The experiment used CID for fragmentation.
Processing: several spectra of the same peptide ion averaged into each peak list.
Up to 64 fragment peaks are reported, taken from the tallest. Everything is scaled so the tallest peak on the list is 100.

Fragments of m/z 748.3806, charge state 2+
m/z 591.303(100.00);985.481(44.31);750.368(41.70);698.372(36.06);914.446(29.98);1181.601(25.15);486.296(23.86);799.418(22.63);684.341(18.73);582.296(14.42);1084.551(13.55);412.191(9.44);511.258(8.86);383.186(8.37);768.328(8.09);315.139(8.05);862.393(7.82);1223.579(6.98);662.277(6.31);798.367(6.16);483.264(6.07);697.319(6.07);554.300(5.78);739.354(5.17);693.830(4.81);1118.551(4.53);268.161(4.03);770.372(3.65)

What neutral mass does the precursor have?
1494.747 Da. Working: subtract the proton mass 1.00728 from the m/z, then multiply by 2.

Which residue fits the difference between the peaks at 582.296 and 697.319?
The difference is 115.023, which corresponds to aspartate (D), residue mass 115.027.

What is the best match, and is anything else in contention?
AGWPVADTPDPTLR
Confidence: 0.99

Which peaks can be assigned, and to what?
| m/z | ion |
|---|---|
| 268.161 | internal-PVA |
| 315.139 | b(3) |
| 383.186 | internal-PVAD |
| 412.191 | b(4) |
| 483.264 | a(5) |
| 486.296 | y(4) |
| 511.258 | b(5) |
| 554.300 | a(6) |
| 582.296 | b(6) |
| 591.303 | y(11)²⁺ |
| 684.341 | y(12)²⁺ |
| 697.319 | b(7) |
| 698.372 | y(6) |
| 770.372 | a(8) |
| 798.367 | b(8) |
| 799.418 | y(7) |
| 914.446 | y(8) |
| 985.481 | y(9) |
| 1084.551 | y(10) |
| 1181.601 | y(11) |

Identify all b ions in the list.
b3, b4, b5, b6, b7 and b8.

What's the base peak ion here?
That's y(11)²⁺ at m/z 591.303, in other words the last 11 residues (PVADTPDPTLR), charge 2+.

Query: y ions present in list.
y4, y6, y7, y8, y9, y10, y11 and y12.